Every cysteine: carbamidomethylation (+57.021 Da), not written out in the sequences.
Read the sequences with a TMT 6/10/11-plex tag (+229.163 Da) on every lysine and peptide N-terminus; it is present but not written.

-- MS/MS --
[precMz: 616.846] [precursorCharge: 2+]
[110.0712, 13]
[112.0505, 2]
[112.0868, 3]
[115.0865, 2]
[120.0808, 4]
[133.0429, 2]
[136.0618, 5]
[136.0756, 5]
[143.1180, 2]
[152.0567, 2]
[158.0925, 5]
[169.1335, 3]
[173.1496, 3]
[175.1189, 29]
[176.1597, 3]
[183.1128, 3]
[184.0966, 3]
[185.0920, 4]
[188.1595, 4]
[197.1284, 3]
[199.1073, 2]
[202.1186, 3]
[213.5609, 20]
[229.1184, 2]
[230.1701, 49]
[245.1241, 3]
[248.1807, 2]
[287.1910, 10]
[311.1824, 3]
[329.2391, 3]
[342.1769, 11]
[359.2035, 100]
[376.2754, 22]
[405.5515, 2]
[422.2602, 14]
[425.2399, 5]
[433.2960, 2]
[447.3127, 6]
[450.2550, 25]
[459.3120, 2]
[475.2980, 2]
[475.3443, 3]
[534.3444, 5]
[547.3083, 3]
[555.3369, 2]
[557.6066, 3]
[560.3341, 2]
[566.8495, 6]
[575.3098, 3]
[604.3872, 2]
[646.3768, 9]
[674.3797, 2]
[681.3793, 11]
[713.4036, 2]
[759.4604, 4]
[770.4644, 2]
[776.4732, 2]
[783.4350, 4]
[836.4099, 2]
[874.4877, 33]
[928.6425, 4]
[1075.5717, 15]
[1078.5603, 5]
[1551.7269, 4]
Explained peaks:
175.1189: y1 +R
359.2035: y3 +PS
783.4350: y7
287.1910: b1 +G
450.2550: b2 +Y
547.3083: b3 +P
646.3768: b4 +V
759.4604: b5 +L
874.4877: b6 +D
158.0925: y1-NH3
245.1241: y2-NH3
342.1769: y3-NH3
422.2602: a2
169.1335: int PV-CO
185.0920: int PS
197.1284: int PV
229.1184: int LD
425.2399: int PVLD
112.0868: imm R-NH3
136.0756: imm Y
230.1701: whole tag
Top candidate: GYPVLDPSR
Confidence in the match: 0.99
Mods: only the fixed ones | Backbone bonds with an ion: 7 of 8 | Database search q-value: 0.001 | From protein: Pleckstrin homology domain-containing family G member 6 (PLEKHG6, Q3KR16) | Species: Homo sapiens | Neutral mass: 1231.677 Da | Order not shown by the fragments: P7-S8

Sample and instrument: The sample was taken from Homo sapiens. Proteins were subjected to digestion with trypsin. Note that the instrument was Q Exactive HF-X. The software merged each recognised isotope cluster into one peak at charge 1.